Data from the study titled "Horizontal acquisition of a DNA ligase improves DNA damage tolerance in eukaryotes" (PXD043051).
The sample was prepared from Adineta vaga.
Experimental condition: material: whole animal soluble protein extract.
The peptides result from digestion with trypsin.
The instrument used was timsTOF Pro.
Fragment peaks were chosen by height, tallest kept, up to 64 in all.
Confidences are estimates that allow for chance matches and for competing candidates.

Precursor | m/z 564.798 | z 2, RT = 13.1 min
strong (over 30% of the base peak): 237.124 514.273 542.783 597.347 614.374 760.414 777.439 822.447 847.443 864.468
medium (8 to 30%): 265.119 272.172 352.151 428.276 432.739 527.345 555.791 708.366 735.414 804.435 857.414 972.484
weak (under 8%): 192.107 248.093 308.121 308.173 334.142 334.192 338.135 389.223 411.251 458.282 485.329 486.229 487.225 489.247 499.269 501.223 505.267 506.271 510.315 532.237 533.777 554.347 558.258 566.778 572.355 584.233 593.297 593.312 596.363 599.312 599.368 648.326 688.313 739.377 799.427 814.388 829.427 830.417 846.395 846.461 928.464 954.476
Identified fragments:
272.172 → y2
428.276 → y3
527.345 → y4
614.374 → y5
777.439 → y6
389.223 → y6++
864.468 → y7
432.739 → y7++
514.273 → y8++
265.119 → b2
352.151 → b3
857.414 → b7
954.476 → b8
411.251 → y3-NH3
510.315 → y4-NH3
596.363 → y5-H2O
597.347 → y5-NH3
760.414 → y6-NH3
846.461 → y7-H2O
847.443 → y7-NH3
505.267 → y8-H2O++
334.142 → b3-H2O
584.233 → b5-H2O
237.124 → a2
829.427 → a7
555.791 → precursor-H2O++
338.135 → int(SYS)
506.271 → int(YSVR)
Candidate: TYSYSVRPR
How sure: 99%
PTMs: none
Formula: C50H77N15O15
Share of listed intensity explained: 72%
Bond coverage: 8 of 8
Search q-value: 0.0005
Observed mass: 1127.581 Da